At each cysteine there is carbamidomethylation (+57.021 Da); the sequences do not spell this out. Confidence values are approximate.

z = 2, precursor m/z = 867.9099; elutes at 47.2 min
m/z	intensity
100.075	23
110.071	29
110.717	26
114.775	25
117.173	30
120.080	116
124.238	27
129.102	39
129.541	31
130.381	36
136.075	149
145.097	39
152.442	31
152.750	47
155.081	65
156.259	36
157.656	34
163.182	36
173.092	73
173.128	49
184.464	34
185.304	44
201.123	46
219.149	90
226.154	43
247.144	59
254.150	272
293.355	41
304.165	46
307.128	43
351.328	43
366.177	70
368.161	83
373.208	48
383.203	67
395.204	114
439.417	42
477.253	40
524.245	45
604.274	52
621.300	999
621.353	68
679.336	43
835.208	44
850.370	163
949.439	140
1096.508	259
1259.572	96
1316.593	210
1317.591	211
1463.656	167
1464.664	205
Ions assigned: y3 395.20, y4 524.25, y5 621.30, y7 850.37, y8 949.44, y9 1096.51, y10 1259.57, y11 1316.59, y12 1463.66, b2 173.09, y5-17 604.27, b2-18 155.08, b3-18 254.15, a2 145.10, internal-TV-28 173.13, internal-TV 201.12, internal-VF-28 219.15, internal-VF 247.14, internal-VFG 304.17, internal-FGY 368.16, internal-PER 383.20, imm(F) 120.08, imm(Y) 136.08, y11 isotope 1317.59, y12 isotope 1464.66
Leading candidate: ATVFGYFVNDPERYG
Match confidence: confident, 99%
Molecular formula: C81H111N19O24
Precursor mass error: +0.2 ppm
Share of listed intensity explained: 78%
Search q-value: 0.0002
Order taken from the database: A1-T2, N9-D10, R13-G15

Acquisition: Source species: Prevotella intermedia ATCC 25611 = DSM 20706. Experimental condition: strain: ATCC 25611; medium: brain-heart infusion and tryptic soy broth with hemin, vitamin K and cysteine; time: 24 h growth. Enzymatic digestion was performed using trypsin. MS instrument: Orbitrap Fusion Lumos.